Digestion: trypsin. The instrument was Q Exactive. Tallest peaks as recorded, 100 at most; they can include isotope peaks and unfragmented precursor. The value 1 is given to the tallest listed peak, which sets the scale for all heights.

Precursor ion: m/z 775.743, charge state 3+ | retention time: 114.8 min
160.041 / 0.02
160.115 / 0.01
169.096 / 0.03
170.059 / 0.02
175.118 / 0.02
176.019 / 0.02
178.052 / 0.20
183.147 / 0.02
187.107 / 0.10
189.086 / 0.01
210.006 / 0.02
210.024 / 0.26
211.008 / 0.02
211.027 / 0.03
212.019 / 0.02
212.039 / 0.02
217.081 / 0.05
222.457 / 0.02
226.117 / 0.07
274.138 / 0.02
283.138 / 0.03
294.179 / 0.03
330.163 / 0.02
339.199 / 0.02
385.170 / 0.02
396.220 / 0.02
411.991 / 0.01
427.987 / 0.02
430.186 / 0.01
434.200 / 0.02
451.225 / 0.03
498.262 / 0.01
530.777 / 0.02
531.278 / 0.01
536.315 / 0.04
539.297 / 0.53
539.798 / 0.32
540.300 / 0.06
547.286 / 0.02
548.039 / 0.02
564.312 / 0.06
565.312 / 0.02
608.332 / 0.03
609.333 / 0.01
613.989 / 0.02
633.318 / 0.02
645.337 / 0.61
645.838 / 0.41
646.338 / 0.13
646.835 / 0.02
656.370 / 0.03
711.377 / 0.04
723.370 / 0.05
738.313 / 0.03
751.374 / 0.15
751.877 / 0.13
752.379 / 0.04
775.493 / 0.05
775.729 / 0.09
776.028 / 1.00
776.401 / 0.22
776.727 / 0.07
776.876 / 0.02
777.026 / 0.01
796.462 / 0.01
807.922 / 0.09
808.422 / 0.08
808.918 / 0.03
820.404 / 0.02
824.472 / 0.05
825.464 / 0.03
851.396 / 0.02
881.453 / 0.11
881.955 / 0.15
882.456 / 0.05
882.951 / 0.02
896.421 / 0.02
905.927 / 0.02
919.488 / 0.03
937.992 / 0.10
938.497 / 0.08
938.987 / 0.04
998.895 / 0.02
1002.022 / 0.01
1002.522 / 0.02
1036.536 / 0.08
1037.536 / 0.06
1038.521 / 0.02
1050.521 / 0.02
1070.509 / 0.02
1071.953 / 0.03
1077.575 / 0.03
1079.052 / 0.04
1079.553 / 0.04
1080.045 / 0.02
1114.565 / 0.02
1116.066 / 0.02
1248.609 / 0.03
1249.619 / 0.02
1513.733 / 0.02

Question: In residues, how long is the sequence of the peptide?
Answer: It has 23 residues.

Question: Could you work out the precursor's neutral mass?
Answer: The neutral mass is 2324.207 Da, from (m/z − 1.00728) × 3.

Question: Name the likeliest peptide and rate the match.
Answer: PAGPQLFLPDPDPQRGGPGPGVR, high

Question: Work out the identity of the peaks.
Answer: 175.118 (y1), 1077.575 (y11), 539.297 (y11^2), 645.337 (y13^2), 751.374 (y15^2), 807.922 (y16^2), 881.453 (y17^2), 937.992 (y18^2), 1002.022 (y19^2), 1079.052 (y21^2), 1114.565 (y22^2), 169.096 (b2), 226.117 (b3), 451.225 (b5), 564.312 (b6), 711.377 (b7), 824.472 (b8), 1036.536 (b10), 1248.609 (b12), 530.777 (y11-NH3^2), 434.200 (b5-NH3), 547.286 (b6-NH3), 536.315 (a6), 796.462 (a8), 283.138 (int GPQ), 339.199 (int PQL), 396.220 (int GPQL), 531.278 (y11-NH3^2 M+1), 539.798 (y11^2 M+1), 540.300 (y11^2 M+2), 565.312 (b6 M+1), 645.838 (y13^2 M+1), 646.338 (y13^2 M+2), 646.835 (y13^2 M+3), 751.877 (y15^2 M+1), 752.379 (y15^2 M+2), 808.422 (y16^2 M+1), 808.918 (y16^2 M+2), 881.955 (y17^2 M+1), 882.456 (y17^2 M+2), 882.951 (y17^2 M+3), 938.497 (y18^2 M+1), 1002.522 (y19^2 M+1), 1037.536 (b10 M+1), 1079.553 (y21^2 M+1), 1080.045 (y21^2 M+2), 1249.619 (b12 M+1)

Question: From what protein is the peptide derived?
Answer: Protein PAXX (PAXX, Q9BUH6, Homo sapiens), residues 155 to 177.

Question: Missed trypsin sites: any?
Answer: 1: after R15.